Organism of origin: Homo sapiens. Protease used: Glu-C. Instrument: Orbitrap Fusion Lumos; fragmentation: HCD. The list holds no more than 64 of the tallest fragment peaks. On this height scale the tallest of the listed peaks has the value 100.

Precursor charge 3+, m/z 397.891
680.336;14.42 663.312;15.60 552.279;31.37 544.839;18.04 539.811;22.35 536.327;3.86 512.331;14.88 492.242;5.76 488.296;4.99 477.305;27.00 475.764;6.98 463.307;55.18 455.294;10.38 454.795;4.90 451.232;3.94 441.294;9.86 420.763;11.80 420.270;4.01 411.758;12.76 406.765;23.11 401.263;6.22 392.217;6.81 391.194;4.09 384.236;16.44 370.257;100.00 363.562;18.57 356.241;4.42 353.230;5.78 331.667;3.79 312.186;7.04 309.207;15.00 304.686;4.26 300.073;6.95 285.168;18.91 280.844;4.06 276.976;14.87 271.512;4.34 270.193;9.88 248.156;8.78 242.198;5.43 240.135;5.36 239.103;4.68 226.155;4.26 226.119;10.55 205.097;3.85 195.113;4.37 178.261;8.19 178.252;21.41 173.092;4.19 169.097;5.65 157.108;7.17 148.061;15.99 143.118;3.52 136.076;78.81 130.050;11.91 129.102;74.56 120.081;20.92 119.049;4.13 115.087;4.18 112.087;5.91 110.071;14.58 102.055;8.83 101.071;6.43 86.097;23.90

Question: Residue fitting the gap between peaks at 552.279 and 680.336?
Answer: The residue matching the gap of 128.057 is glutamine (Q), residue mass 128.059.

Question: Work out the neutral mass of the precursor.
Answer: 1190.651 Da, the result of (m/z minus 1.00728) times 3.

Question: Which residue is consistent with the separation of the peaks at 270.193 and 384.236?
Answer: The distance between the peaks is 114.043, which fits the residue mass of asparagine (N), 114.043.

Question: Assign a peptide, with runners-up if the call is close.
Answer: RLNKQFRTE [99%]

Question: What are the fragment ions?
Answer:
m/z 552.279: y4
m/z 86.097: imm. L/I
m/z 120.081: imm. F
m/z 384.236: b3
m/z 148.061: y1
m/z 663.312: y5-17
m/z 512.331: b4
m/z 680.336: y5
m/z 130.050: y1-18
m/z 270.193: b2
m/z 102.055: imm. E
m/z 248.156: b4-17^2
m/z 312.186: b5-17^2
m/z 392.217: precursor-17^3
m/z 101.071: imm. Q
m/z 112.087: imm. R-17
m/z 242.198: a2
m/z 356.241: a3
m/z 331.667: y5-18^2

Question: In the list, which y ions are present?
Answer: y1, y4 and y5.

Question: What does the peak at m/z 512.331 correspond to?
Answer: m/z 512.331 is labelled b4, which refers to the first 4 residues (RLNK), charge 1+.

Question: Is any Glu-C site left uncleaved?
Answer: No missed cleavages.